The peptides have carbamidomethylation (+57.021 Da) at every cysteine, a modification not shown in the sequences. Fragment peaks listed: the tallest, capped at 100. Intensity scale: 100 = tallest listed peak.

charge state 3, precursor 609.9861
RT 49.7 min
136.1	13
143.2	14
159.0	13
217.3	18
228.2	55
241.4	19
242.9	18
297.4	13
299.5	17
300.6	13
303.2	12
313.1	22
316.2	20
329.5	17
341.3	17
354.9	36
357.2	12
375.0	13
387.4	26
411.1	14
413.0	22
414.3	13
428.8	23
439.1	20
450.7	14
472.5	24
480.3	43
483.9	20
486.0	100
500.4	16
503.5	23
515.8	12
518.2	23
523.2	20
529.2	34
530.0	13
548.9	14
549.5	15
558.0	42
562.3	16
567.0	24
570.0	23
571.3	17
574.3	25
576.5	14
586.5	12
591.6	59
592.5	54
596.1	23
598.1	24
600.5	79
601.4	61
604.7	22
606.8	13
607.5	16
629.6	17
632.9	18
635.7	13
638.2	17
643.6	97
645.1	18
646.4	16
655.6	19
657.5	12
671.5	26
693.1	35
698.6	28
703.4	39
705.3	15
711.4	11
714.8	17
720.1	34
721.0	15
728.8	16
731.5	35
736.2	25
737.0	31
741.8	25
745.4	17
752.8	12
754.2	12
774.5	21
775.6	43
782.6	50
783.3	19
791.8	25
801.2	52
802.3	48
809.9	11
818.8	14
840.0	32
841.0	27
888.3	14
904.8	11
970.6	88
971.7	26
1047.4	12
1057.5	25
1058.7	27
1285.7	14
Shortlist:
- GGLESVDLSPQAEEIRK (high, 99%)
Mods: none
Calculated mass: 1826.9374 Da
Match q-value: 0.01
Observed mass: 1826.936 Da
Residues the ladder does not order: G1-L3, D7-L8, P10-Q11, A12-I15, R16-K17
Explained peaks: 303.2 = y2 +RK | 745.4 = y6 | 970.6 = y8 +PQ | 486.0 = y8²⁺ | 1057.5 = y9 +S | 529.2 = y9²⁺ | 1285.7 = y11 +DL | 643.6 = y11²⁺ | 693.1 = y12²⁺ +V | 801.2 = y14²⁺ +ES | 228.2 = b3 +GGL | 357.2 = b4 +E | 971.7 = y8 iso1

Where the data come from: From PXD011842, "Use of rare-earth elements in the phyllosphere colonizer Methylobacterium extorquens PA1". Sample origin: Methylorubrum extorquens PA1. Conditions of this sample: strain: PA1; material: bacterial cells; setting: in planta (Arabidopsis thaliana phyllosphere). Protease used: trypsin. Measured on Orbitrap Fusion (HCD). MS2 resolution: low (0.5 m/z tolerance).